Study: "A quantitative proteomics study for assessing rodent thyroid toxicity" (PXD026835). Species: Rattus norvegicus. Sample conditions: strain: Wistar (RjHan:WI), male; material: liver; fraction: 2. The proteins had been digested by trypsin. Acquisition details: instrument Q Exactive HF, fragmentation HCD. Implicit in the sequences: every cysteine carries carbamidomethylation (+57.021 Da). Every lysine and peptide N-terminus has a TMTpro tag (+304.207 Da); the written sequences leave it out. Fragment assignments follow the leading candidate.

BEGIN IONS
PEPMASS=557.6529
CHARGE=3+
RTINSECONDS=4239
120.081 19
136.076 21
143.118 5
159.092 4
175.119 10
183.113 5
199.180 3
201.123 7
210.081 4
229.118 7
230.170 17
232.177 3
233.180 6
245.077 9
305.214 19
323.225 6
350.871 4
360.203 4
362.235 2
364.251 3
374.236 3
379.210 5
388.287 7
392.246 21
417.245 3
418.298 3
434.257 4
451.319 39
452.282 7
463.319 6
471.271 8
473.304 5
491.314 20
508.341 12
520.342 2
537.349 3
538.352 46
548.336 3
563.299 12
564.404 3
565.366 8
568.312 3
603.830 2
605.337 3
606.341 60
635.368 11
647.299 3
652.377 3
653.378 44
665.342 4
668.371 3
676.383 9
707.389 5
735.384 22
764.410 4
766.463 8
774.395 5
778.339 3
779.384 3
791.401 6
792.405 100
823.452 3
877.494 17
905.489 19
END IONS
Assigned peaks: 451.319 y1 | 538.352 y2 | 653.378 y3 | 766.463 y4 | 392.246 b1 | 491.314 b2 | 606.341 b3 | 735.384 b4 | 792.405 b5 | 905.489 b6 | 520.342 y2-H2O | 635.368 y3-H2O | 473.304 b2-H2O | 774.395 b5-H2O | 364.251 a1 | 463.319 a2 | 707.389 a4 | 764.410 a5 | 877.494 a6 | 201.123 internal LD-CO | 229.118 internal LD | 245.077 internal DE | 305.214 cleaved tag
Top candidate: SVDEGLLDSK - firm, 99%
Modified residues: only the fixed ones; Calculated mass: 1669.9384 Da; Precursor error: -0.9 ppm; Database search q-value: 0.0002; Protein match: Guanidino acid hydrolase, mitochondrial (Agmat, Q0D2L3)